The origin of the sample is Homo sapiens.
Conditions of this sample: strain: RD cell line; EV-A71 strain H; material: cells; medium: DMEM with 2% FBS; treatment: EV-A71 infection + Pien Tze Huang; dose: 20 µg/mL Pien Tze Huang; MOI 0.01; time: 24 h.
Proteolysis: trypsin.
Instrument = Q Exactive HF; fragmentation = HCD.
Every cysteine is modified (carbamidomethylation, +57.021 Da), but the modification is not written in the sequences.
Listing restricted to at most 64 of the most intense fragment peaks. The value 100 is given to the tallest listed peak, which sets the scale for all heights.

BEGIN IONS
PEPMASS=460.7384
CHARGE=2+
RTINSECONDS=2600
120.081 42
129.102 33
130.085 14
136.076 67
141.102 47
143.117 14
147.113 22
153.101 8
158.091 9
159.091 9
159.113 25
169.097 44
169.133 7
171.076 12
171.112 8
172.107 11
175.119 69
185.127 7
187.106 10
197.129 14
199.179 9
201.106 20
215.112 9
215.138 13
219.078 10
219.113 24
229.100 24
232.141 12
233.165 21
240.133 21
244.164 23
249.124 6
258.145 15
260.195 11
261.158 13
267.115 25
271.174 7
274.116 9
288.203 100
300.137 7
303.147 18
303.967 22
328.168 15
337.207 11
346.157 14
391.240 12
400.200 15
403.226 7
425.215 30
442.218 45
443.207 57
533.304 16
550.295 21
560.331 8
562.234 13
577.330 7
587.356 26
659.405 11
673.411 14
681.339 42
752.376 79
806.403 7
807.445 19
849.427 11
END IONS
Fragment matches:
- y(1), 175.119
- y(2), 288.203
- y(3), 403.226
- y(4), 550.295
- y(5), 681.339
- y(6), 752.376
- y(7), 849.427
- y(7)++, 425.215
- b(2), 169.097
- b(3), 240.133
- y(1)-NH3, 158.091
- y(2)-NH3, 271.174
- a(2), 141.102
- internal PAM, 300.137
- internal PAMFN(+0.98), 562.234
- imm F, 120.081
Putative peptide: APAMFN(+0.98)IR
ID confidence: 99%
Modified residues: deamidation on N6
Mass error: +4.0 ppm
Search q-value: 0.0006
Protein: Small ribosomal subunit protein eS1 (RPS3A, P61247)
Position in protein: 35-42
Order not fixed by the main ion series: none